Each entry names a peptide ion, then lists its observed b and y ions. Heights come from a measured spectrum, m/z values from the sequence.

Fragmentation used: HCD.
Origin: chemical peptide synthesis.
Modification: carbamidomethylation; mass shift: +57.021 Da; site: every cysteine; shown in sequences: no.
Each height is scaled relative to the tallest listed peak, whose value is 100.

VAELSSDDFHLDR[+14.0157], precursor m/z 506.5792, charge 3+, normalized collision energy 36
189.135 ... 100.0 <y1+>
171.113 ... 91.0 <b2+>
554.305 ... 75.0 <y4+>
1105.491 ... 74.0 <y9+>
417.246 ... 73.0 <y3+>
553.249 ... 72.0 <y9++>
701.373 ... 60.0 <y5+>
1018.459 ... 51.0 <y8+>
509.733 ... 44.0 <y8++>
816.400 ... 41.0 <y6+>
277.656 ... 35.0 <y4++>
931.427 ... 34.0 <y7+>
300.155 ... 29.0 <b3+>
466.217 ... 28.0 <y7++>
304.162 ... 27.0 <y2+>
351.190 ... 27.0 <y5++>
609.791 ... 19.0 <y10++>
665.302 ... 16.0 <b12++>
408.704 ... 13.0 <y6++>
1218.575 ... 9.0 <y10+>

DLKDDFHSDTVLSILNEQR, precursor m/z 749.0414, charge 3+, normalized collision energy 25
859.463 ... 100.0 <y7+>
659.347 ... 82.0 <y5+>
972.547 ... 61.0 <y8+>
637.288 ... 54.0 <b11++>
693.830 ... 53.0 <b12++>
546.263 ... 50.0 <y4+>
772.431 ... 40.0 <y6+>
737.346 ... 36.0 <b13++>
587.754 ... 33.0 <b10++>
793.888 ... 19.0 <b14++>
850.430 ... 18.0 <b15++>
537.230 ... 17.0 <b9++>
829.928 ... 12.0 <y14++>
303.178 ... 11.0 <y2+>
944.955 ... 11.0 <y16++>
1009.003 ... 10.0 <y17++>
587.267 ... 9.0 <b5+>
229.118 ... 8.0 <b2+>
432.220 ... 8.0 <y3+>
1273.570 ... 8.0 <b11+>
175.119 ... 7.0 <y1+>
436.201 ... 7.0 <b7++>
479.717 ... 7.0 <b8++>
486.777 ... 6.0 <y8++>
1172.663 ... 6.0 <y10+>
1287.690 ... 6.0 <y11+>
971.973 ... 5.0 <b17++>
1374.722 ... 5.0 <y12+>
734.336 ... 4.0 <b6+>
871.394 ... 4.0 <b7+>
907.452 ... 4.0 <b16++>
472.240 ... 3.0 <b4+>
756.394 ... 3.0 <y13++>
1036.003 ... 3.0 <b18++>
1386.654 ... 3.0 <b12+>
330.177 ... 2.0 <y5++>
357.213 ... 2.0 <b3+>
386.719 ... 2.0 <y6++>
430.235 ... 2.0 <y7++>
887.442 ... 2.0 <y15++>
1174.501 ... 2.0 <b10+>
1473.686 ... 2.0 <b13+>
958.427 ... 1.0 <b8+>
1699.854 ... 1.0 <b15+>

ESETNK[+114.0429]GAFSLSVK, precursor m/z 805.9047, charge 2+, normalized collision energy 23
808.456 ... 100.0 <y8+>
633.346 ... 38.0 <y11++>
333.213 ... 35.0 <y3+>
533.329 ... 33.0 <y5+>
680.398 ... 29.0 <y6+>
803.353 ... 29.0 <b6+>
697.867 ... 27.0 <y12++>
1050.594 ... 27.0 <y9+>
1164.637 ... 23.0 <y10+>
741.383 ... 18.0 <y13++>
147.113 ... 15.0 <y1+>
1265.685 ... 14.0 <y11+>
751.435 ... 12.0 <y7+>
931.412 ... 11.0 <b8+>
1078.480 ... 11.0 <b9+>
246.181 ... 10.0 <y2+>
446.297 ... 10.0 <y4+>
582.822 ... 10.0 <y10++>
1278.596 ... 8.0 <b11+>
561.215 ... 7.0 <b5+>
346.124 ... 6.0 <b3+>
447.172 ... 6.0 <b4+>
525.801 ... 4.0 <y9++>
732.852 ... 4.0 <b13++>
1365.628 ... 4.0 <b12+>
1464.697 ... 4.0 <b13+>
860.374 ... 3.0 <b7+>
217.082 ... 2.0 <b2+>

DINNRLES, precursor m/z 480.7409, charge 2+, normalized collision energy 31
732.363 ... 100.0 <y6+>
618.321 ... 15.0 <y5+>
613.305 ... 14.0 <b5+>
855.432 ... 13.0 <b7+>
229.118 ... 11.0 <b2+>
106.050 ... 9.0 <y1+>
726.389 ... 5.0 <b6+>
504.278 ... 3.0 <y4+>
235.092 ... 1.0 <y2+>
307.156 ... 1.0 <b5++>

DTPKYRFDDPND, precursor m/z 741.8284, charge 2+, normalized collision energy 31
345.140 ... 100.0 <y3+>
633.791 ... 67.0 <y10++>
1138.516 ... 40.0 <b9+>
1041.427 ... 21.0 <y8+>
684.315 ... 17.0 <y11++>
1023.489 ... 17.0 <b8+>
569.762 ... 16.0 <b9++>
1266.575 ... 16.0 <y10+>
217.082 ... 14.0 <b2+>
248.088 ... 12.0 <y2+>
460.167 ... 11.0 <y4+>
675.310 ... 8.0 <b11++>
1169.522 ... 8.0 <y9+>
878.364 ... 7.0 <y7+>
512.248 ... 5.0 <b8++>
618.288 ... 5.0 <b10++>
605.293 ... 3.0 <b5+>
908.462 ... 3.0 <b7+>
761.394 ... 2.0 <b6+>

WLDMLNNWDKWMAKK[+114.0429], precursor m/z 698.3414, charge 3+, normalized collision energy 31
897.427 ... 100.0 <y13++>
261.156 ... 36.0 <y1+>
953.969 ... 31.0 <y14++>
774.393 ... 25.0 <y11++>
300.171 ... 22.0 <b2+>
460.288 ... 22.0 <y3+>
389.251 ... 21.0 <y2+>
717.851 ... 18.0 <y10++>
591.328 ... 15.0 <y4+>
777.408 ... 15.0 <y5+>
839.913 ... 14.0 <y12++>
415.198 ... 10.0 <b3+>
905.503 ... 8.0 <y6+>
1020.530 ... 8.0 <y7+>
453.255 ... 3.0 <y6++>